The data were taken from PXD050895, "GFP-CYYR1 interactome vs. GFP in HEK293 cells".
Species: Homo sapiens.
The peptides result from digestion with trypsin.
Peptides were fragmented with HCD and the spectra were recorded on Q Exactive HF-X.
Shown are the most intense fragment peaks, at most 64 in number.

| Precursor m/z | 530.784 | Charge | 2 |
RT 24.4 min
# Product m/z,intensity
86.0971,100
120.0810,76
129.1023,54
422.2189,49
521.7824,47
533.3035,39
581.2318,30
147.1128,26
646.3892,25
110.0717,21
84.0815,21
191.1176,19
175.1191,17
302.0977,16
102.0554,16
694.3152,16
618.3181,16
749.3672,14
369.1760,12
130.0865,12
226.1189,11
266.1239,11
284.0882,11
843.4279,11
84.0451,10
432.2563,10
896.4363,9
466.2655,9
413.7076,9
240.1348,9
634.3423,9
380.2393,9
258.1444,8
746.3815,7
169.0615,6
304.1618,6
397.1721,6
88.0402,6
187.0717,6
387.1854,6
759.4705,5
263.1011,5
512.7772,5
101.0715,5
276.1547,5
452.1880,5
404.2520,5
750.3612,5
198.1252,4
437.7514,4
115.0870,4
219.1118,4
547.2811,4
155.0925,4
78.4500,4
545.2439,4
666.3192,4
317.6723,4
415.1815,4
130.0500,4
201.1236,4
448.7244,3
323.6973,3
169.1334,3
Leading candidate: EGDLLTKER, high
PTMs: none | Chemical formula: C44H77N13O17 | Monoisotopic mass: 1059.5560 Da | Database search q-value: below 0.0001 | Precursor neutral mass: 1059.553 Da | Order not shown by the fragments: none
Matched peaks:
| m/z | ion |
|---|---|
| 84.0451 | immonium E-18 |
| 84.0815 | immonium K-17 |
| 86.0971 | immonium L/I |
| 88.0402 | immonium D |
| 102.0554 | a1 |
| 169.0615 | b2-18 |
| 175.1191 | y1 |
| 187.0717 | b2 |
| 284.0882 | b3-18 |
| 302.0977 | b3 |
| 304.1618 | y2 |
| 323.6973 | y5^2 |
| 380.2393 | y6^2 |
| 387.1854 | a4 |
| 397.1721 | b4-18 |
| 415.1815 | b4 |
| 432.2563 | y3 |
| 437.7514 | y7^2 |
| 466.2655 | y8^2 |
| 521.7824 | precursor-18^2 |
| 533.3035 | y4 |
| 646.3892 | y5 |
| 759.4705 | y6 |
Likely co-fragmented peptide: AFPQAANGSAK (2+, m/z 531.27): y1 147.1128, b2 219.1118, y6 547.2811, y7 618.3181, y8 746.3815, y9 843.4279